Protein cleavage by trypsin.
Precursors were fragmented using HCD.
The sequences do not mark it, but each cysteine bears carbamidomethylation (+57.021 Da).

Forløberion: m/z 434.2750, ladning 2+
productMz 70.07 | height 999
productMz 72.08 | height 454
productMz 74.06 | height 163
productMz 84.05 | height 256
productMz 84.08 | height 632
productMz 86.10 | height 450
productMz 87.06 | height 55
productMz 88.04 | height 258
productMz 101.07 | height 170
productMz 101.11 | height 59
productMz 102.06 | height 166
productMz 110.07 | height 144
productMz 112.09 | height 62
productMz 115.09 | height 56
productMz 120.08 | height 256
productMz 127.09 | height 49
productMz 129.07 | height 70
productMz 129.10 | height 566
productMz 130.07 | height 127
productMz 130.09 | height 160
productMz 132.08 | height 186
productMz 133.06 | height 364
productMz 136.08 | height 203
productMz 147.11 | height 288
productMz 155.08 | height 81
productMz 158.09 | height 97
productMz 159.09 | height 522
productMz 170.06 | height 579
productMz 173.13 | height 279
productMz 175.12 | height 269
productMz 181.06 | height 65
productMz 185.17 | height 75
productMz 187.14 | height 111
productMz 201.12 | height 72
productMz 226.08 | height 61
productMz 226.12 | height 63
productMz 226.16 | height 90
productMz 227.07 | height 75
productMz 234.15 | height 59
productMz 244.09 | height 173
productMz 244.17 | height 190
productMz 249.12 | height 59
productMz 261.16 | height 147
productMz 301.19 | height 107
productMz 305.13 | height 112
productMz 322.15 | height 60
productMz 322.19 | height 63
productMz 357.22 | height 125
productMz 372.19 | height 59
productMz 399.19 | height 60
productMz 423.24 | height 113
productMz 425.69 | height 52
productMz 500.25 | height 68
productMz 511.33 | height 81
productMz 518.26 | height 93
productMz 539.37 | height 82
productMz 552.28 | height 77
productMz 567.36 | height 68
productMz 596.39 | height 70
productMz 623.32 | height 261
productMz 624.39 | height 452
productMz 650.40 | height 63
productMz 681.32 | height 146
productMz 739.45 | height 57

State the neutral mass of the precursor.
That works out to 866.535 Da: (m/z − 1.00728) × 2.

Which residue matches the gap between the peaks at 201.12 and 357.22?
For a gap of 156.10, the match is arginine (R), with residue mass 156.10.

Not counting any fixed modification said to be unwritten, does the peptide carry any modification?
No, nothing to report.

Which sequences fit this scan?
SLRPLGPK, near certain, 98%

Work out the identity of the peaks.
ion	m/z
immonium P	70.07
immonium K-NH3	84.08
y1-H2O+	129.10
b6+	624.39
immonium L/I	86.10
y1+	147.11
a2+	173.13
y2+	244.17
y1-NH3+	130.09
b3+	357.22
y3+	301.19
y2-H2O+	226.16
a5+	539.37
y5+	511.33
b2+	201.12
a6+	596.39
b5+	567.36
y6-NH3+	650.40
immonium R-NH3	112.09
immonium K	101.11

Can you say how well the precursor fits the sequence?
From the calculated m/z, 434.2742, an error of +1.9 ppm follows.

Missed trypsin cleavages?
The peptide contains none.